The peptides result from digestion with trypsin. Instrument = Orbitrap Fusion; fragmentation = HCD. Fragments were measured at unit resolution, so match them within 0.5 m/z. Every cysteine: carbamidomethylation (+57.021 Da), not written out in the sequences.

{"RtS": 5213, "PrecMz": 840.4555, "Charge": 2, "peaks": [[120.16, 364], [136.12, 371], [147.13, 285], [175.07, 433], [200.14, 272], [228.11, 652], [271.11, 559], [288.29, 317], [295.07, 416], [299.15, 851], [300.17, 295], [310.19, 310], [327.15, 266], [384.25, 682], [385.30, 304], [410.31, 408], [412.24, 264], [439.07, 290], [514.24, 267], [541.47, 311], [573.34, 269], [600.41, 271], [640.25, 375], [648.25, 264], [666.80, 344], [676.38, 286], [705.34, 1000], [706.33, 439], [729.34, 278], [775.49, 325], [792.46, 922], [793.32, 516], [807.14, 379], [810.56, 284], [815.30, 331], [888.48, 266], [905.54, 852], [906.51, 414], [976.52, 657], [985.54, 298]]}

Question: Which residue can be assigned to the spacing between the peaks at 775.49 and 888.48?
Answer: The gap is 112.99, which matches leucine or isoleucine (L/I), residue mass 113.08.

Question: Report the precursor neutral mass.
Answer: First m/z − 1.00728, then × 2: 1678.896 Da.

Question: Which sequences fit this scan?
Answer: LGAGLEYAISPNTFVK - 0.99

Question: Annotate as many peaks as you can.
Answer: 120.16 is F immonium | 136.12 is Y immonium | 147.13 is y1 | 228.11 is y2-H2O | 299.15 is b4 | 384.25 is a5 | 412.24 is b5 | 541.47 is b6 | 676.38 is a7 | 705.34 is y6 | 706.33 is y6 isotope | 775.49 is b8 | 792.46 is y7 | 793.32 is y7 isotope | 888.48 is b9 | 905.54 is y8 | 906.51 is y8 isotope | 976.52 is y9